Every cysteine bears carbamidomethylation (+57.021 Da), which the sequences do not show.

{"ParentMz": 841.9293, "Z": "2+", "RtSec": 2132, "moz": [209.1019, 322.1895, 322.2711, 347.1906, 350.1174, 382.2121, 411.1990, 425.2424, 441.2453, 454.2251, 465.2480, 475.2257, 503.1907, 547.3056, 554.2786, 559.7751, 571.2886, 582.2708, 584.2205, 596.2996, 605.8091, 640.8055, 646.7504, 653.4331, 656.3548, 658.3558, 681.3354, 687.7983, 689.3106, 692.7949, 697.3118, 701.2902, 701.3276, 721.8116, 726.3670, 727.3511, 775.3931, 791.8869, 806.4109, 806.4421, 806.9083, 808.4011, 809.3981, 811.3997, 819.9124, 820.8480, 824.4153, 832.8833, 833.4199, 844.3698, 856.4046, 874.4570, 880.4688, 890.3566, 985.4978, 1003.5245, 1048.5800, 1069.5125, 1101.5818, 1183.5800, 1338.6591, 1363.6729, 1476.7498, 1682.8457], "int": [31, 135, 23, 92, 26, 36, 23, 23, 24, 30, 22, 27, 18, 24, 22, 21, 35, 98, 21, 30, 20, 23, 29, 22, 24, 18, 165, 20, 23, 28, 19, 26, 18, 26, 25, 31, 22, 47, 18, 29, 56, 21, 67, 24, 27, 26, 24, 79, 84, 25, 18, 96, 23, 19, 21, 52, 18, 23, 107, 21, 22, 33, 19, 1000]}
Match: AHLMEVQVNGGTVAEK, 0.99
Modified residues: none | Formula: C71H119N21O24S | Theoretical neutral mass: 1681.8458 Da | Matched intensity: 61% | Protein: Large ribosomal subunit protein uL3 (RPL3, P39872) | Stretches of unproven order: M4-E5, N9-G11, T12-V13, A14-K16
Peak identities: b2 at 209.1019, b3 at 322.1895, y3 at 347.1906, internal VQVN at 441.2453, y5 at 547.3056, b11-H2O++ at 559.7751, b5 at 582.2708, b6 at 681.3354, y8 at 775.3931, y15++ at 806.4109, b7 at 809.3981, precursor-NH3++ at 833.4199, y9 at 874.4570, y10-NH3 at 985.4978, y11 at 1101.5818, precursor at 1682.8457

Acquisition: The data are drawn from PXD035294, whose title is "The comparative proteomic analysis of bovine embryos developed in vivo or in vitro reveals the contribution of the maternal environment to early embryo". The sample derives from Bos taurus. For digestion, trypsin was used. Analysis was carried out on timsTOF.